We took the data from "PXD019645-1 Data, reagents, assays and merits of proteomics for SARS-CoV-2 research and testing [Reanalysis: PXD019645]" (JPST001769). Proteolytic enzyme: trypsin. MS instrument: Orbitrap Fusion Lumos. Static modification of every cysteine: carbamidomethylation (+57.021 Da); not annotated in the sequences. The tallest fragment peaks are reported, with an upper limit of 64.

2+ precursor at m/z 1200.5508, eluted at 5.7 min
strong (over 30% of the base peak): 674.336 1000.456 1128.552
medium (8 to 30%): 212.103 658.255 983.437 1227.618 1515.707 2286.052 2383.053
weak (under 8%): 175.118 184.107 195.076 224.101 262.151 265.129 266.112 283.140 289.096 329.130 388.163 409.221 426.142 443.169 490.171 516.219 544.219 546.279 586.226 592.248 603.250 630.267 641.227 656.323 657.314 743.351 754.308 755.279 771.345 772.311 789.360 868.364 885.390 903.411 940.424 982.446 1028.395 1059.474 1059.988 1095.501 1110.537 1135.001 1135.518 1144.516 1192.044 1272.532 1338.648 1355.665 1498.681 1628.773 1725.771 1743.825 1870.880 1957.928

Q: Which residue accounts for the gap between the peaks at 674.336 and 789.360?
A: Here the gap is 115.024, a match for aspartate (D) with its residue mass of 115.027.

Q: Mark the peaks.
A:
y1 +R 175.118
y2 +S 262.151
y3 +F 409.221
y4 +H 546.279
y5 +Q 674.336
y6 +D 789.360
y7 +N 903.411
y8 +P 1000.456
y9 +K 1128.552
y10 +V 1227.618
y11 +Q 1355.665
y12 +C 1515.707
y13 +I 1628.773
y16 +GAN 1870.880
y17 +S 1957.928
y18^2 +C 1059.474
y20 +PA 2286.052
b2 +NP 212.103
b3 +A 283.140
b4 +C 443.169
b7 +SGA 658.255
b8 +N 772.311
b9 +I 885.390
b12 +CQV 1272.532
y5-18 656.323
y5-17 657.314
y6-18 771.345
y8-18 982.446
y8-17 983.437
y9-18 1110.537
y11-17 1338.648
y12-17 1498.681
y20-17^2 1135.001
b2-17 195.076
b3-18 265.129
b3-17 266.112
b4-17 426.142
b7-17 641.227
b8-17 755.279
b9-17 868.364
b10-17 1028.395
a2 184.107
a7 630.267
parent-17^2 1192.044
internal CQ 289.096
internal NIC 388.163
internal NICQ 516.219
internal PACSGA 544.219
internal PNDQH 592.248

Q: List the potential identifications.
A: NPACSGANICQVKPNDQHFSR
Est. probability: 99%

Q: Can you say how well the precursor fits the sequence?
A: m/z calculated: 1200.5502. Resulting error: +0.5 ppm.